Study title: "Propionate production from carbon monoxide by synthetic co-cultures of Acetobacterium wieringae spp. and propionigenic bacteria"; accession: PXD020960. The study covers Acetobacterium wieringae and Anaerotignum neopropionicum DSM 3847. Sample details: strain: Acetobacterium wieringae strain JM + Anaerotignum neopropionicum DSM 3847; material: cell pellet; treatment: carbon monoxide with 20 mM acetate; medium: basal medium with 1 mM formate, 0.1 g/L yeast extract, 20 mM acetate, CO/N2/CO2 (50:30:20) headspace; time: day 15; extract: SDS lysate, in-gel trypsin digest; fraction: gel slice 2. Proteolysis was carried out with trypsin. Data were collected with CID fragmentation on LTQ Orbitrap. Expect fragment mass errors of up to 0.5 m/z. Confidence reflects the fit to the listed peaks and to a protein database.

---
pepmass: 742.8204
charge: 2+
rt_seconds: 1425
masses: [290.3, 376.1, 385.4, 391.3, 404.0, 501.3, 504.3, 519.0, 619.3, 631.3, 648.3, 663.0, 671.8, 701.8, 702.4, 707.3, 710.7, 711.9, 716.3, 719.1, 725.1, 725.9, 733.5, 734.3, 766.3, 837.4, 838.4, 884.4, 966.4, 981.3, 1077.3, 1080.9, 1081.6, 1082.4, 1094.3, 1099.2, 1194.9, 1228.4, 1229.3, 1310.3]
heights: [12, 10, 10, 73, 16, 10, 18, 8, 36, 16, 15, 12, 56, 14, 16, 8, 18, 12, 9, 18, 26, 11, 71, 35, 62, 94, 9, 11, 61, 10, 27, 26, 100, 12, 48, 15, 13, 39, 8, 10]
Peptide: AANFDEAM(ox)DITDR (secure, 99%)
Cleavages seen: 12 of 12 | Source protein: Aldehyde-alcohol dehydrogenase (adhE, A0A136WFY6) | Measured neutral mass: 1483.626 Da | Residues the ladder does not order: none
Peaks accounted for: y9 1081.6, y7 837.4, y3 391.3, prec-H2O^2 733.5, y6 766.3, y8 966.4, y11^2 671.8, b10 1094.3, y10 1228.4, y5 619.3, b10-NH3 1077.3, y4 504.3, b7 719.1, b6-NH3 631.3, b4 404.0, b6 648.3, y9 M+1 1082.4, y2 290.3, y11-H2O^2 663.0, b12 1310.3, b5-H2O 501.3, a4 376.1, b9 981.3, y7 M+1 838.4, y12^2 707.3, b5 519.0, y10 M+1 1229.3